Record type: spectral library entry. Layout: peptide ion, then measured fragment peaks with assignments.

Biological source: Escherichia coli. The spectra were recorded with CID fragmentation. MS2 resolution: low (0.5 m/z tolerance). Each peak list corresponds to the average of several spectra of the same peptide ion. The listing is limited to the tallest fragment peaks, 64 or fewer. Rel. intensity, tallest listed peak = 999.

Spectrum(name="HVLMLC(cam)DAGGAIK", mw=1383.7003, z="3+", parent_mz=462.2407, msms=[(147.00,40,"y1"),(228.20,27),(232.30,36),(258.80,28,"y6(2+)"),(260.30,32,"y2"),(271.20,41),(276.20,94),(297.60,250,"b5(2+)"),(299.20,29),(306.30,256),(316.40,70,"y7(2+)"),(332.30,109,"b3-H2O"),(347.40,35),(350.40,61),(363.60,31),(371.20,31,"y4-NH3"),(377.80,425,"b6(2+)"),(378.30,79),(383.60,34),(387.50,46),(388.50,83),(389.50,102),(391.20,53),(396.40,411,"y8(2+)"),(411.30,29),(426.10,59),(429.20,52),(431.90,36),(433.40,28),(435.20,143,"b7(2+)"),(435.90,82),(437.30,35),(470.50,85,"b8(2+)"),(481.30,578,"b4"),(482.30,102,"b4 M+1"),(488.40,44),(499.40,80,"b9(2+)"),(516.30,404,"y6"),(517.20,80,"y6 M+1"),(520.20,44),(527.90,38,"b10(2+)"),(563.30,216,"b11(2+)"),(566.20,26),(569.70,53),(576.50,44),(594.30,752,"b5"),(595.30,199,"b5 M+1"),(611.30,54),(620.00,183,"b12(2+)"),(631.30,999,"y7"),(632.30,173,"y7 M+1"),(661.60,46),(674.40,260),(679.50,244),(754.40,66,"b6"),(755.40,26,"b6 M+1"),(773.30,64),(778.40,83),(787.50,103),(791.40,260,"y8"),(792.40,32,"y8 M+1"),(869.40,107,"b7"),(870.50,40,"b7 M+1"),(1125.60,30,"b11")])
P(correct): 99%

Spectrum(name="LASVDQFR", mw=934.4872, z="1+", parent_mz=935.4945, msms=[(322.20,29),(372.40,27),(373.20,33),(391.10,20),(396.20,24),(415.10,59),(415.70,26),(416.20,42),(432.20,171,"y3-H2O"),(433.20,131),(434.20,27),(445.20,25),(450.30,999,"y3"),(451.40,165,"y3 M+1"),(461.10,21),(488.30,32),(513.20,20),(529.40,29),(530.30,20),(531.10,29),(542.10,28),(548.30,45),(549.10,20),(559.10,45),(560.10,34),(565.10,39),(565.40,37),(578.10,23),(579.20,22),(596.10,27),(602.20,26),(647.30,25),(664.20,25),(672.40,22),(673.20,23),(674.20,20),(716.40,28),(717.30,20),(726.10,22),(733.20,27),(733.50,26),(734.50,38),(735.40,21),(742.90,20),(743.30,36),(751.30,55),(752.40,27),(761.30,26),(779.70,22),(822.40,38),(875.40,20),(887.30,40),(890.30,20),(893.30,21),(899.50,35),(899.90,53),(900.50,85),(901.50,54),(905.40,37),(917.40,344,"parent-H2O"),(918.50,484,"parent-NH3"),(919.30,164),(919.60,113),(920.30,23)])
P(correct): 99%

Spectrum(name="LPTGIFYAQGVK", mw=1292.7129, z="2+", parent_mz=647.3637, msms=[(254.20,39),(303.30,45,"y3"),(315.30,53),(341.40,80,"a4"),(369.30,113,"b4"),(431.40,53,"y4"),(454.30,128,"a5"),(464.40,42,"b5-H2O"),(482.30,117,"b5"),(483.30,38,"b5 M+1"),(484.40,50,"y5-H2O"),(501.20,120),(502.30,145,"y5"),(516.30,67),(531.50,64),(533.50,365,"y10-H2O(2+)"),(534.40,71),(540.90,59),(554.50,254),(555.50,105),(567.40,52),(582.10,91,"y11-H2O(2+)"),(587.90,43),(591.00,787,"y11(2+)"),(592.00,59),(601.50,67),(602.40,44),(604.10,130),(604.50,52),(609.50,42),(611.40,59,"b6-H2O"),(612.70,72),(615.10,48),(616.40,65),(617.40,88),(619.40,66),(620.80,42),(665.40,295,"y6"),(666.50,118,"y6 M+1"),(710.10,44),(774.70,53),(782.50,47),(787.20,69),(791.60,51),(792.40,40),(795.70,103),(806.10,79),(812.50,999,"y7"),(813.50,370,"y7 M+1"),(846.90,38),(857.80,41),(863.70,75),(873.50,40),(925.60,95,"y8"),(926.60,47,"y8 M+1"),(982.50,310,"y9"),(983.60,203,"y9 M+1"),(995.40,67),(1083.60,351,"y10"),(1084.60,185,"y10 M+1"),(1085.30,50),(1093.60,70),(1147.70,64,"b11"),(1180.60,43,"y11")])
P(correct): 99%